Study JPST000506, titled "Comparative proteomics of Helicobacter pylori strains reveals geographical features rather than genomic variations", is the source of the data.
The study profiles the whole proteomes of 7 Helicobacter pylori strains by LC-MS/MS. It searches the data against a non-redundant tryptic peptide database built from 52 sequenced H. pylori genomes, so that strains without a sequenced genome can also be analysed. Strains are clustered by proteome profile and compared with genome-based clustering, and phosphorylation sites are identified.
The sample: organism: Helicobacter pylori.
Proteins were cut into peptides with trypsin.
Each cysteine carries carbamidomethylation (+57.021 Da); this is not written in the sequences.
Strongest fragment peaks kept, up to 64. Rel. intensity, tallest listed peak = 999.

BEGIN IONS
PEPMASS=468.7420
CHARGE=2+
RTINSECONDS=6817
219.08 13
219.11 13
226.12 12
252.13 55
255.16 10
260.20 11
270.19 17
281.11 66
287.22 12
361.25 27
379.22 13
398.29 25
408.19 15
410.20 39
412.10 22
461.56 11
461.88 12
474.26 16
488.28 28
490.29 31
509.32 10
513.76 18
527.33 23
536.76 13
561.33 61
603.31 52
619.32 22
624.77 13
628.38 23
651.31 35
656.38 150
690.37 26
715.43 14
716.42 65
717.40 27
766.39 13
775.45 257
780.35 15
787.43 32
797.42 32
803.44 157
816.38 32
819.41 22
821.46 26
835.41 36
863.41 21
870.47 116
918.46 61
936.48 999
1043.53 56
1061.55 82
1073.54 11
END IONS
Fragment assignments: {"255.16": "b4-18^2", "270.19": "b2", "281.11": "y2", "398.29": "b3", "509.32": "b4-18", "527.33": "b4", "628.38": "a5", "656.38": "b5", "775.45": "a6", "803.44": "b6", "936.48": "prec"}
Possible peptides:
1) RLKEEFD: probable
Mods: none
Monoisotopic mass: 935.4712 Da
Cleavages seen: 5 of 6
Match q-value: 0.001
From protein: DNA ligase (ligA, A0A7K1P1I3)
Position in protein: 651-657
Precursor neutral mass: 935.469 Da